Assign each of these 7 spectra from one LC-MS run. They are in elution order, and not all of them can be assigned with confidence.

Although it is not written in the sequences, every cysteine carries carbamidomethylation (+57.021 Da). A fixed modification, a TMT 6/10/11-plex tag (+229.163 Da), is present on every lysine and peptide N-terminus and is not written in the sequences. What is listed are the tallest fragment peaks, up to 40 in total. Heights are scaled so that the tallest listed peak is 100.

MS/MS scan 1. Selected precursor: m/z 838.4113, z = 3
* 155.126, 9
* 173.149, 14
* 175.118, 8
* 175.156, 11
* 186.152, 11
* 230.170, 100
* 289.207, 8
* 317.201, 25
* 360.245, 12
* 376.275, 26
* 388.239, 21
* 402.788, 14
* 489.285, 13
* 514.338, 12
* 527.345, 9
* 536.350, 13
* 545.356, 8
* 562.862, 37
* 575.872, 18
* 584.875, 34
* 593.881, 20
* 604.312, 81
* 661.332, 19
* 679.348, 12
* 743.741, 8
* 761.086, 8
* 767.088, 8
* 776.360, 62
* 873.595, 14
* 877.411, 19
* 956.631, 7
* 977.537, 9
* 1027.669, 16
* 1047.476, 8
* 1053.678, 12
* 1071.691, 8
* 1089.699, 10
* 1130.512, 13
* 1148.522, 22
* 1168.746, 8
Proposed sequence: SATDGN[+0.9840]T[+79.9663]S[+79.9663]TTPPTSAKK selected as M+1 - moderate, 65%; SATDGNTSTT[+79.9663]PPTS[+79.9663]AKK selected as M+2 - very low, 5%
Peak identities for the first candidate:
mz,ion
230.170,intact tag
604.312,b4
776.360,b6
584.875,y7-H2O++
376.275,y1
317.201,b1
388.239,b2
593.881,y7++
661.332,b5
873.595,y4-H2O
402.788,y3++
489.285,b3
536.350,y6-H2O++
360.245,a2
1089.699,y6
1071.691,y6-H2O
289.207,a1
1168.746,y7-H2O
545.356,y6++

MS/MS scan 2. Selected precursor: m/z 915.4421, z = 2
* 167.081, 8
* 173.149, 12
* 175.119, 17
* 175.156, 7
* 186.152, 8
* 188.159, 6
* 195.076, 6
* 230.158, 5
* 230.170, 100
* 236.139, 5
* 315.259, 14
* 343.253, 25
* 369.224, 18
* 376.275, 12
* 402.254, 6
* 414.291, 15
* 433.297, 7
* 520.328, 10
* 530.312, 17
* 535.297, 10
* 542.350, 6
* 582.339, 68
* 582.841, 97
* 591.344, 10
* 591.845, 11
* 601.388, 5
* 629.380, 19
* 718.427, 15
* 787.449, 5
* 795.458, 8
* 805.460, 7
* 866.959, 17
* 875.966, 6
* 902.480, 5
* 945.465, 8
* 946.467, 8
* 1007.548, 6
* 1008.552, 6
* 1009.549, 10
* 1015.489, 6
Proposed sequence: IAQCQDS[+79.9663]PTSGK - very high, 99%
Peak identities:
mz,ion
230.170,intact tag
343.253,b1
718.427,y5
414.291,b2
315.259,a1
376.275,y1
520.328,y3
946.467,b6 isotope
945.465,b6
433.297,y2
542.350,b3
902.480,y7-H3PO4
787.449,y6-H3PO4

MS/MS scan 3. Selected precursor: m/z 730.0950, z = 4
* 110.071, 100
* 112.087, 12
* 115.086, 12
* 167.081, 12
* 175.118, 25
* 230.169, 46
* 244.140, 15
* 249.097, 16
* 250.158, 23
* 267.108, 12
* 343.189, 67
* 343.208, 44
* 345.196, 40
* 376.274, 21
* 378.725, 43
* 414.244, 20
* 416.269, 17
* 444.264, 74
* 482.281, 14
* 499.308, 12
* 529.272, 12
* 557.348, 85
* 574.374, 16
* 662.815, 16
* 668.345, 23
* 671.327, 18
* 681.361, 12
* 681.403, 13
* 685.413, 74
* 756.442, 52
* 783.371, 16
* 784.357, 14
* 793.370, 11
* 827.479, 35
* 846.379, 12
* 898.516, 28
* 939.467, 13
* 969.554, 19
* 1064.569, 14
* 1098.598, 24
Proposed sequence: DVLQAAAAEHQDQGQEVN[+0.9840]GEVRS[+79.9663]R - high, 85%
Peak identities:
mz,ion
110.071,immonium H
557.348,b3
444.264,b2
685.413,b4
343.189,y6-H3PO4++
756.442,b5
230.169,intact tag
345.196,b1
827.479,b6
898.516,b7
175.118,y1
1098.598,b9
250.158,y4-H3PO4++
969.554,b8
671.327,y12-H3PO4++
416.269,a2
249.097,internal EH-H2O
244.140,y2-H3PO4
499.308,y4-H3PO4
267.108,internal EH
112.087,immonium R-NH3

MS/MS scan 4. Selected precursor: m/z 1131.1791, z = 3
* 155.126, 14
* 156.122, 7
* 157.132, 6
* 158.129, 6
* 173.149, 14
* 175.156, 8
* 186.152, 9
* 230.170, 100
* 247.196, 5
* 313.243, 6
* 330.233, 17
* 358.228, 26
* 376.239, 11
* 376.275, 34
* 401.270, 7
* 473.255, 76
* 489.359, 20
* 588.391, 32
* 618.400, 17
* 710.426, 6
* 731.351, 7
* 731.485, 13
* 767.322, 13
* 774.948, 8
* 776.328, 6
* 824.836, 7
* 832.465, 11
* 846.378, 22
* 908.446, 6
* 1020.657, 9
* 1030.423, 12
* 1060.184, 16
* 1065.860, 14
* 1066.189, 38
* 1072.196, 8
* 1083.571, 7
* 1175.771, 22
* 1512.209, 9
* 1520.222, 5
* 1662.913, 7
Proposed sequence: QN[+0.9840]GS[+79.9663]NDS[+79.9663]DRYSDNEEDSKIELK - high, 85%
Peak identities:
mz,ion
230.170,intact tag
473.255,b2
376.275,y1
588.391,y6++
358.228,b1
1175.771,y6
489.359,y2
618.400,y3
330.233,a1
731.485,y4
774.948,y9++
1083.571,y14-H2O++
710.426,y8++

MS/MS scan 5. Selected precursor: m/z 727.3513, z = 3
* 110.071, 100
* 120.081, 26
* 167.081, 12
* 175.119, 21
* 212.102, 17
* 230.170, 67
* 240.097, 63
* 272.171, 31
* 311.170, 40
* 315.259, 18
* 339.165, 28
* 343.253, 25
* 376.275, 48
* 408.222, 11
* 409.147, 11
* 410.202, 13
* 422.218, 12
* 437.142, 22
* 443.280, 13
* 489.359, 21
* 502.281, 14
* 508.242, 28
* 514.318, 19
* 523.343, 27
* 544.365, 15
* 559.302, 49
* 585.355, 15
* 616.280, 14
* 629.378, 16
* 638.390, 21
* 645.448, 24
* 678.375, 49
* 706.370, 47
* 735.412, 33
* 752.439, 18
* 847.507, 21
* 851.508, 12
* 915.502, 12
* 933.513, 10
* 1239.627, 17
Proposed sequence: SGQGFHGNSEVNAILS[+79.9663]PR selected as M+1 - moderate, 75%
Peak identities:
mz,ion
110.071,immonium H
230.170,intact tag
559.302,b4
678.375,a5
706.370,b5
272.171,y2
120.081,immonium F
175.119,y1
752.439,y7-H3PO4
502.281,b3
422.218,b6++
851.508,y8-H3PO4

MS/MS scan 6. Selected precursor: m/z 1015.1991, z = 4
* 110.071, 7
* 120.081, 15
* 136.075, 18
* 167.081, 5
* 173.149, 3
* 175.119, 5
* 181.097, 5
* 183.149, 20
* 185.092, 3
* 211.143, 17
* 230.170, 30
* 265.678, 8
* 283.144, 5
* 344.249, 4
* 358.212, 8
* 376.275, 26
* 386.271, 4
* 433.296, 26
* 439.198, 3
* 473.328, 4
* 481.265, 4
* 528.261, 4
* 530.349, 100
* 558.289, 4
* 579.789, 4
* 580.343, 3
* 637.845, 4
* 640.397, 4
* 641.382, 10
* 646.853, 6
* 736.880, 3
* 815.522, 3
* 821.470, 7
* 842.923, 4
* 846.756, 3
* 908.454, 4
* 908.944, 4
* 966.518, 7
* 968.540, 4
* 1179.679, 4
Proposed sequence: RHGSSRS[+79.9663]VVDM[+15.9949]DLDDT[+79.9663]DDGDDNAPLFYQPGK selected as M+1 - very low, 20%; RHGSS[+79.9663]RSVVDM[+15.9949]DLDDT[+79.9663]DDGDDNAPLFYQPGK selected as M+1 - very low, 20%; RHGS[+79.9663]SRSVVDM[+15.9949]DLDDT[+79.9663]DDGDDNAPLFYQPGK selected as M+1 - very low, 20%; RHGS[+79.9663]S[+79.9663]RSVVDM[+15.9949]DLDDTDDGDDNAPLFYQPGK selected as M+1 - very low, 10%
These differ only in where the modification sits.
Peak identities for the first candidate:
mz,ion
530.349,y3
230.170,intact tag
433.296,y2
376.275,y1
183.149,internal PL-CO
136.075,immonium Y
211.143,internal PL
120.081,immonium F
641.382,y4-NH3
358.212,internal PLF
265.678,y3++
821.470,y5
110.071,immonium H
646.853,b10-H3PO4++
968.540,y6
579.789,b8-H2O++
386.271,b1
640.397,y4-H2O
439.198,internal FYQ

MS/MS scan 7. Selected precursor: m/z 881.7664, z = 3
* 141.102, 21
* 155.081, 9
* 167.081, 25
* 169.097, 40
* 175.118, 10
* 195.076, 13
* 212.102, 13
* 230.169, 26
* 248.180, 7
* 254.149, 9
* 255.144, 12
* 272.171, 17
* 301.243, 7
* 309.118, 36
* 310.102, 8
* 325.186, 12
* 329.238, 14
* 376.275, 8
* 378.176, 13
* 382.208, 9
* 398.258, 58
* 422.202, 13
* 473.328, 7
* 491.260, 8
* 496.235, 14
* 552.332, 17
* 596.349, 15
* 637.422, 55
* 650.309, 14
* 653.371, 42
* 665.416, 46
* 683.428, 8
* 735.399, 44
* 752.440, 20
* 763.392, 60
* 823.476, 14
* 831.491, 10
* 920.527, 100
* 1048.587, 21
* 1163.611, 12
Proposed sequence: VS[+79.9663]PGLPS[+79.9663]PNLEN[+0.9840]GAPAVGPVQPR - high, 85%
Peak identities:
mz,ion
920.527,y9
763.392,b5
398.258,b2-H3PO4
665.416,b5-H3PO4
735.399,a5
653.371,y6
169.097,internal AP
230.169,intact tag
141.102,internal AP-CO
1048.587,y11
752.440,y7
552.332,b4-H3PO4
272.171,y2
596.349,y5
496.235,b2
650.309,b4
329.238,b1
823.476,y8
212.102,internal PN
325.186,internal PNL
255.144,y2-NH3
1163.611,y12
175.118,y1
155.081,internal PG
382.208,internal GPVQ
254.149,internal VGP
301.243,a1

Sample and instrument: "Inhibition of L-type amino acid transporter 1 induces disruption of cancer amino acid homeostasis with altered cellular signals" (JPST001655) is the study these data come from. The sample was prepared from Homo sapiens. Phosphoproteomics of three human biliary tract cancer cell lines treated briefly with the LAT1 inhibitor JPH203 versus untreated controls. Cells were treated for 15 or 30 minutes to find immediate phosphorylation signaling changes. Experimental condition: material: biliary tract cancer cells; strain: KKU-100; time: 15 min; extract: Fe(III)-IMAC phosphopeptide enrichment. Digestion protease: trypsin. Data acquired on Q Exactive.